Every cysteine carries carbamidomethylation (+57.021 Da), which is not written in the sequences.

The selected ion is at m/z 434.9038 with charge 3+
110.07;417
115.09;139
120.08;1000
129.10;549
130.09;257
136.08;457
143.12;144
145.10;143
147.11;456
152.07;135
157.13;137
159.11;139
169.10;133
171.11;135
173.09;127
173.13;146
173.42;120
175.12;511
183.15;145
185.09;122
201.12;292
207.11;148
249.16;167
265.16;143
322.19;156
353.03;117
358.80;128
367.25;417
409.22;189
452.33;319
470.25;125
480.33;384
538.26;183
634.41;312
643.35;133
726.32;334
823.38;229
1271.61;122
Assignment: RPIIPGMEFSR [confident, 99%]
Modifications: none
Elemental formula: C58H95N17O15S
Calculated monoisotopic mass: 1301.6914 Da
Precursor mass error: -1.4 ppm
Share of listed intensity explained: 42%
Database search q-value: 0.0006
Order not fixed by the main ion series: R1-I3, F9-S10
Interpreted peaks:
Imm-F 120.08
y1 175.12
b3 367.25
b4 480.33
y6 726.32
a4 452.33
b6 634.41
y7 823.38
y3 409.22
y4 538.26

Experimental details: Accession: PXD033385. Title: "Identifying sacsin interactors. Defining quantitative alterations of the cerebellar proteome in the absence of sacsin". Species in the dataset: Homo sapiens and Mus musculus. Sample details: strain: C57BL/6; material: cerebellum; genotype: wild type; extract: whole tissue lysate (8 M urea); method: Orbitrap Exploris 480. Proteolytic enzyme: trypsin. Fragmentation technique: HCD.